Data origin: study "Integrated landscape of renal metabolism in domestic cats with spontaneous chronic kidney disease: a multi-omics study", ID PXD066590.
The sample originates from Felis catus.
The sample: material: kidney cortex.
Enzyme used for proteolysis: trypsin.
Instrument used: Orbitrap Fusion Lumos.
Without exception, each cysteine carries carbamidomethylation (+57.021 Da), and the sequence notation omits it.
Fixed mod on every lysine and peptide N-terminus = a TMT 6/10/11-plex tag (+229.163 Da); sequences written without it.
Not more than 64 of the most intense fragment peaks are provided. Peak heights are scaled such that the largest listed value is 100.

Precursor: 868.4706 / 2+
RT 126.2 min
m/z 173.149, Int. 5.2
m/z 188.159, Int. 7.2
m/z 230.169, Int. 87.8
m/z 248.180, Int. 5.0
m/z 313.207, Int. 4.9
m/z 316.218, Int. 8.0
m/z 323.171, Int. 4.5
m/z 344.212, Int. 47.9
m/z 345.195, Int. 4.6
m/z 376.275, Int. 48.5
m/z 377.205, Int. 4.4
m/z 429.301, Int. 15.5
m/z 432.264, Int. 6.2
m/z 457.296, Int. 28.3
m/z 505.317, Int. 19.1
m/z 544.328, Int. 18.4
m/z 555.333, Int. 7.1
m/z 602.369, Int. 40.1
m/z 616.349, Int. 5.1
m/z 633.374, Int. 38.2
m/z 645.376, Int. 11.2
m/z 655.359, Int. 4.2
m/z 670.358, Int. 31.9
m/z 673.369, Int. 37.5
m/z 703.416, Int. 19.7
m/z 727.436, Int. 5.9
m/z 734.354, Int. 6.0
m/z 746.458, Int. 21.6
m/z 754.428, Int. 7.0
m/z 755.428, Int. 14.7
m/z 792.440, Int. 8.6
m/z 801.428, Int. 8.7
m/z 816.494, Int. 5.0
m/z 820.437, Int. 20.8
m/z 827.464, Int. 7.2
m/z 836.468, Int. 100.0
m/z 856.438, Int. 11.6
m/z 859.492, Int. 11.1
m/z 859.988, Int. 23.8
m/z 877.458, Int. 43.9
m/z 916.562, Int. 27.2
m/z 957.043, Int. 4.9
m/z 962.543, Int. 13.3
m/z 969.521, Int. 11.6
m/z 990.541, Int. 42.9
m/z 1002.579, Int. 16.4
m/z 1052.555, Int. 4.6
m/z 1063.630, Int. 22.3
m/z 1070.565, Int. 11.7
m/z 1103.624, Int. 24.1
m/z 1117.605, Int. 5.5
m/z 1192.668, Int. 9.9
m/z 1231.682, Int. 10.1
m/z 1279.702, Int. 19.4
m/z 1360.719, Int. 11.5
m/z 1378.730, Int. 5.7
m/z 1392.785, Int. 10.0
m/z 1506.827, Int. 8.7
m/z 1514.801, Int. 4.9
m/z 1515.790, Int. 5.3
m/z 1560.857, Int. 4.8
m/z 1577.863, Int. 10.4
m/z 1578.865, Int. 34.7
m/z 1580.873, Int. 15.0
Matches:
  M[Oxidation]LEDWITPEK, probability 0.90
PTMs: oxidation on M1; Theoretical neutral mass: 1734.9268 Da; Backbone bonds with an ion: 8 of 9; Precursor neutral mass: 1734.927 Da
Ions assigned:
m/z 173.149, Int. 5.2 <unassigned>
m/z 188.159, Int. 7.2 <unassigned>
m/z 230.169, Int. 87.8 <whole tag>
m/z 248.180, Int. 5.0 <unassigned>
m/z 313.207, Int. 4.9 <unassigned>
m/z 316.218, Int. 8.0 <unassigned>
m/z 323.171, Int. 4.5 <unassigned>
m/z 344.212, Int. 47.9 <unassigned>
m/z 345.195, Int. 4.6 <unassigned>
m/z 376.275, Int. 48.5 <y1>
m/z 377.205, Int. 4.4 <b1>
m/z 429.301, Int. 15.5 <unassigned>
m/z 432.264, Int. 6.2 <unassigned>
m/z 457.296, Int. 28.3 <unassigned>
m/z 505.317, Int. 19.1 <y2>
m/z 544.328, Int. 18.4 <unassigned>
m/z 555.333, Int. 7.1 <b3-CH4SO>
m/z 602.369, Int. 40.1 <y3>
m/z 616.349, Int. 5.1 <unassigned>
m/z 633.374, Int. 38.2 <unassigned>
m/z 645.376, Int. 11.2 <unassigned>
m/z 655.359, Int. 4.2 <unassigned>
m/z 670.358, Int. 31.9 <b4-CH4SO>
m/z 673.369, Int. 37.5 <unassigned>
m/z 703.416, Int. 19.7 <y4>
m/z 727.436, Int. 5.9 <unassigned>
m/z 734.354, Int. 6.0 <b4>
m/z 746.458, Int. 21.6 <unassigned>
m/z 754.428, Int. 7.0 <unassigned>
m/z 755.428, Int. 14.7 <unassigned>
m/z 792.440, Int. 8.6 <unassigned>
m/z 801.428, Int. 8.7 <unassigned>
m/z 816.494, Int. 5.0 <y5>
m/z 820.437, Int. 20.8 <unassigned>
m/z 827.464, Int. 7.2 <unassigned>
m/z 836.468, Int. 100.0 <parent-CH4SO++>
m/z 856.438, Int. 11.6 <b5-CH4SO>
m/z 859.492, Int. 11.1 <unassigned>
m/z 859.988, Int. 23.8 <unassigned>
m/z 877.458, Int. 43.9 <unassigned>
m/z 916.562, Int. 27.2 <unassigned>
m/z 957.043, Int. 4.9 <unassigned>
m/z 962.543, Int. 13.3 <unassigned>
m/z 969.521, Int. 11.6 <b6-CH4SO>
m/z 990.541, Int. 42.9 <unassigned>
m/z 1002.579, Int. 16.4 <y6>
m/z 1052.555, Int. 4.6 <unassigned>
m/z 1063.630, Int. 22.3 <unassigned>
m/z 1070.565, Int. 11.7 <b7-CH4SO>
m/z 1103.624, Int. 24.1 <unassigned>
m/z 1117.605, Int. 5.5 <y7>
m/z 1192.668, Int. 9.9 <unassigned>
m/z 1231.682, Int. 10.1 <unassigned>
m/z 1279.702, Int. 19.4 <unassigned>
m/z 1360.719, Int. 11.5 <unassigned>
m/z 1378.730, Int. 5.7 <unassigned>
m/z 1392.785, Int. 10.0 <unassigned>
m/z 1506.827, Int. 8.7 <unassigned>
m/z 1514.801, Int. 4.9 <unassigned>
m/z 1515.790, Int. 5.3 <unassigned>
m/z 1560.857, Int. 4.8 <unassigned>
m/z 1577.863, Int. 10.4 <unassigned>
m/z 1578.865, Int. 34.7 <unassigned>
m/z 1580.873, Int. 15.0 <unassigned>